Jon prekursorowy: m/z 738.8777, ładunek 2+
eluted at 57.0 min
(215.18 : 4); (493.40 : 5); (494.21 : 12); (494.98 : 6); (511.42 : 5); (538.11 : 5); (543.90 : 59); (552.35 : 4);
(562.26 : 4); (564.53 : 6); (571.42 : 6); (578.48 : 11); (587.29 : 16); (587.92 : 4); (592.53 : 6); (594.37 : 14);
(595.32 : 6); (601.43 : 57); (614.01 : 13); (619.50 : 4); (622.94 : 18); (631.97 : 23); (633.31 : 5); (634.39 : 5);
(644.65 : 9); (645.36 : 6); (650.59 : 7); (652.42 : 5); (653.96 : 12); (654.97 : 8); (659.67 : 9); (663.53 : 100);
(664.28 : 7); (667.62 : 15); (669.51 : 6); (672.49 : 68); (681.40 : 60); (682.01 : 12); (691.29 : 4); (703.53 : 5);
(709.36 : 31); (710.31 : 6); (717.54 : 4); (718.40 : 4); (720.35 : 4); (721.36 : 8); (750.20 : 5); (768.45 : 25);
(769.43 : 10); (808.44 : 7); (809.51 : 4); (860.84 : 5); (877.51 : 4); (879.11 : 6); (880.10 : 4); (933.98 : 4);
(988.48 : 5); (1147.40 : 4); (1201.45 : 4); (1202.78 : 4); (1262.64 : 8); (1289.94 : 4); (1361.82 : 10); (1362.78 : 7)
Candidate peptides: {"STSPPQAVGSNHVVP": "high, 99%"}
Modified residues: none; Molecular formula: C63H101N19O22; Precursor error: +2.7 ppm; Matched intensity: 49%; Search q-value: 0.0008; Protein's organism: Canis lupus; Precursor neutral mass: 1475.741 Da
Labelled peaks:
- y2, 215.18
- y7, 709.36
- y12^2+, 601.43
- b7, 669.51
- b8, 768.45
- b13, 1262.64
- b13^2+, 631.97
- b14, 1361.82
- b14^2+, 681.40
- y7-18, 691.29
- y11-18^2+, 543.90
- b13-18^2+, 622.94
- b14-18^2+, 672.49
- y7 13C, 710.31
- b8 13C, 769.43
- b14 13C, 1362.78

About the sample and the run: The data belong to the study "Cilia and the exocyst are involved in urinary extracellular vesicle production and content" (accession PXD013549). The biological material was derived from Canis lupus familiaris. The study asks how the exocyst subunit Exoc5, needed for ciliogenesis, affects the number and protein content of extracellular vesicles released by kidney tubule (MDCK) cells. Vesicles from control, Exoc5 knockdown and EXOC5 overexpressing MDCK cells, each in triplicate, were analysed by shotgun proteomics. Protein cleavage by trypsin. MS used: LTQ Orbitrap Elite. MS2 resolution: low (0.5 m/z tolerance).